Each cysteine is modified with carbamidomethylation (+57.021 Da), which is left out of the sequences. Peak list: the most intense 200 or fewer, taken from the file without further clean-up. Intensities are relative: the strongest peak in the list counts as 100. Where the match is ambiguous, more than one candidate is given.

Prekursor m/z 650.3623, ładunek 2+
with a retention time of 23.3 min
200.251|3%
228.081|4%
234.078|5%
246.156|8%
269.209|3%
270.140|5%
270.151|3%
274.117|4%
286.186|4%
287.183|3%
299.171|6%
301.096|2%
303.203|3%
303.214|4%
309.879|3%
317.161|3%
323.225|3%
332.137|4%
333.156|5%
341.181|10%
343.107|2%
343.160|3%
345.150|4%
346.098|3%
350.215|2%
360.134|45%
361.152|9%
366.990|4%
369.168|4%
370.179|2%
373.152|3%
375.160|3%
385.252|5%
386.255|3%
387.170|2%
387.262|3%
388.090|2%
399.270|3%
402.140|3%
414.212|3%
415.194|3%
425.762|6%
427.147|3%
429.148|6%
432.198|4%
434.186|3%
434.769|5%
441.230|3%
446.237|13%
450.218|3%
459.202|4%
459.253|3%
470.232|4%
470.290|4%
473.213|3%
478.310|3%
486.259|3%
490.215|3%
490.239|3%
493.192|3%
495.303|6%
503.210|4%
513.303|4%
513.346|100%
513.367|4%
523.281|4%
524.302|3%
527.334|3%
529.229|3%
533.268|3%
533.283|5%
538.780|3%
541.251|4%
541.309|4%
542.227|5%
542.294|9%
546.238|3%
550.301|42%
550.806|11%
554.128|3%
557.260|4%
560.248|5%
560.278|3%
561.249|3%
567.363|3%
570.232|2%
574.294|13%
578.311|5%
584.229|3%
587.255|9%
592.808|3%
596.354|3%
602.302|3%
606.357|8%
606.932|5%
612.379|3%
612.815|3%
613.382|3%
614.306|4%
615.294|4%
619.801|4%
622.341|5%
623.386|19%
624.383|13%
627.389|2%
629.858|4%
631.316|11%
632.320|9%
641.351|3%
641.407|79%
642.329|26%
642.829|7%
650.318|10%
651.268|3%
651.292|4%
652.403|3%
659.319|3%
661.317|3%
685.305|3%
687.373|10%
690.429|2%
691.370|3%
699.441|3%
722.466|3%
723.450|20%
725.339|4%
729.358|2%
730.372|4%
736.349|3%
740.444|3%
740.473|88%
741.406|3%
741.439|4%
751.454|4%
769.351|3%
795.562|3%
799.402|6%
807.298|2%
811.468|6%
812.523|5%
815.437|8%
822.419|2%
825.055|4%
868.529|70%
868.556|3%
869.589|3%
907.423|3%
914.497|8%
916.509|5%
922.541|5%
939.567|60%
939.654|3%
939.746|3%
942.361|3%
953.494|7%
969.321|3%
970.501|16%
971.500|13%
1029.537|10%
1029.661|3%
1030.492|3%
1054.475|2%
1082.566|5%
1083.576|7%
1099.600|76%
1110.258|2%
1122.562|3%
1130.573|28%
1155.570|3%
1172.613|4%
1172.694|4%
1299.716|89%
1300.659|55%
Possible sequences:
  SICAQVQPLRK	very high, 99%
Formula: C55H98N18O16S; Calculated monoisotopic mass: 1298.7129 Da; Precursor mass error: -2.2 ppm; Measured neutral mass: 1298.710 Da
What each peak is:
286.186 y2-NH3
299.171 internal AQV
303.214 y2
333.156 a3
360.134 internal CAQ
361.152 b3
399.270 y3-NH3
434.769 y7++
459.202 internal CAQV
470.290 y8++
473.213 internal ICAQ
495.303 internal QPLR
513.346 y4
550.301 y9++
550.806 y9++ iso1
560.248 b5
561.249 b5 iso1
631.316 a6
632.320 a6 iso1
641.351 prec-H2O++
641.407 y5
659.319 b6
723.450 y6-NH3
740.473 y6
769.351 b7-H2O
868.529 y7
922.541 y8-NH3
939.567 y8
1082.566 y9-NH3
1083.576 y9-NH3 iso1
1099.600 y9
1299.716 prec

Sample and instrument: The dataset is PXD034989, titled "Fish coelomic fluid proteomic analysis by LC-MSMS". Protease used: trypsin. For these measurements the instrument was timsTOF Pro.